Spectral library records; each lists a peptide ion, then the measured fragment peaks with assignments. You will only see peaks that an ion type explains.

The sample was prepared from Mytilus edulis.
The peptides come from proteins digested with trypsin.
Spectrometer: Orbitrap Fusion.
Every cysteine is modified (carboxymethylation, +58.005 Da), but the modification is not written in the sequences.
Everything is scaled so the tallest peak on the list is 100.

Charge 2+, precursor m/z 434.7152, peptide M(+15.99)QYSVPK
101.072 5 immonium Q
101.108 2 immonium K
129.103 14 y1-H2O
130.087 4 y1-NH3
136.077 4 immonium Y
147.114 15 y1
197.130 2 internal-VP
212.104 4 b2-CH4SO
226.156 19 y2-H2O
227.140 2 y2-NH3
244.167 100 y2
258.092 2 b2-H2O
259.076 7 b2-NH3
276.103 16 b2
292.131 1 internal-QY
343.236 5 y3
352.194 1 y6-H2O²⁺
375.169 3 b3-CH4SO
402.718 8 precursor-CH4SO²⁺
422.141 1 b3-NH3
430.268 10 y4
439.167 11 b3
462.200 4 b4-CH4SO
508.190 5 b4-H2O
561.269 9 b5-CH4SO
593.332 13 y5
607.254 1 b5-H2O
703.377 1 y6-H2O
704.364 10 y6-NH3
721.389 2 y6
P(correct): 0.99

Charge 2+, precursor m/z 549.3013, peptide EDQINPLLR
175.120 13 y1
217.083 8 a2
227.067 17 b2-H2O
244.093 18 internal-DQ
288.205 11 y2
355.127 70 b3-H2O
373.138 17 b3
498.342 98 y4
612.386 100 y5
725.470 37 y6
853.524 12 y7
P(correct): 0.99

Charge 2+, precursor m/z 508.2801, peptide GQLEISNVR
101.072 2 immonium Q
102.056 6 immonium E
158.093 7 a2
169.062 58 b2-NH3
173.129 3 internal-IS-CO
175.120 23 y1
186.088 98 b2
201.124 2 internal-IS
215.140 14 internal-LE-CO
225.126 4 internal-LE-H2O
243.135 20 internal-LE
257.163 3 y2-NH3
274.188 7 y2
282.149 4 b3-NH3
299.173 14 b3
371.205 2 y3-NH3
388.231 8 y3
411.191 5 b4-NH3
428.218 7 b4
458.240 6 y4-NH3
470.767 4 y8-H2O²⁺
475.265 61 y4
570.337 3 y5-H2O
571.323 3 y5-NH3
588.350 91 y5
699.382 9 y6-H2O
717.393 97 y6
812.467 3 y7-H2O
813.454 3 y7-NH3
830.476 100 y7
P(correct): 0.99

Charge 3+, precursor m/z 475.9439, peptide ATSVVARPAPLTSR
141.102 4 internal-PA-CO
143.117 1 internal-VA-CO
145.097 17 a2
155.081 6 b2-H2O
157.109 1 y1-H2O
158.092 3 y1-NH3
159.112 11 internal-SV-CO
161.092 2 internal-TS-CO
169.097 2 internal-PA
171.076 2 internal-TS-H2O
171.113 1 internal-VA
173.092 10 b2
175.118 10 y1
187.107 6 internal-SV
187.144 4 internal-LT-CO
189.086 2 internal-TS
215.139 1 internal-LT
242.113 7 b3-H2O
245.124 2 y2-NH3
262.152 2 y2
286.177 3 internal-SVV
287.172 2 y5²⁺
327.215 3 internal-VAR
341.183 1 b4-H2O
346.173 1 y3-NH3
363.200 3 y3
371.219 1 y7²⁺
440.260 5 y8-H2O²⁺
440.756 2 y8-NH3²⁺
449.269 3 y8²⁺
458.261 1 b5
484.787 22 y9²⁺
525.315 2 y10-H2O²⁺
534.322 64 y10²⁺
573.337 9 y5
574.855 1 y11-H2O²⁺
583.857 27 y11²⁺
618.367 7 y12-H2O²⁺
627.373 100 y12²⁺
644.375 1 y6
677.898 11 y13²⁺
741.430 33 y7
880.503 3 y8-NH3
951.544 4 y9-NH3
1050.613 3 y10-NH3
P(correct): 0.99

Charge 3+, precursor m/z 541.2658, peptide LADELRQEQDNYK
136.076 31 immonium Y
147.113 25 y1
157.134 64 a2
185.129 27 b2
187.073 4 internal-AD
217.083 5 internal-DE-CO
230.078 2 internal-DN
245.078 9 internal-DE
250.119 4 internal-NY-CO
278.115 2 internal-NY
292.167 3 y2-H2O
300.157 7 b3
310.178 22 y2
316.116 5 internal-ADE
407.194 7 y3-NH3
424.221 24 y3
429.198 3 b4
514.265 6 internal-DELR
522.221 3 y4-NH3
539.248 8 y4
588.790 2 y9-NH3²⁺
597.302 28 y9²⁺
650.281 4 y5-NH3
652.815 7 y10-H2O²⁺
653.318 8 y10-H2O²⁺ 13C
661.823 31 y10²⁺
667.308 8 y5
710.336 5 y11-H2O²⁺
710.825 15 y11-NH3²⁺
719.337 94 y11²⁺
745.850 6 y12-H2O²⁺
746.347 14 y12-NH3²⁺
754.855 100 y12²⁺
796.351 4 y6
906.391 2 y7-H2O
924.419 4 y7
1063.478 4 y8-NH3
1080.512 2 y8
P(correct): 0.99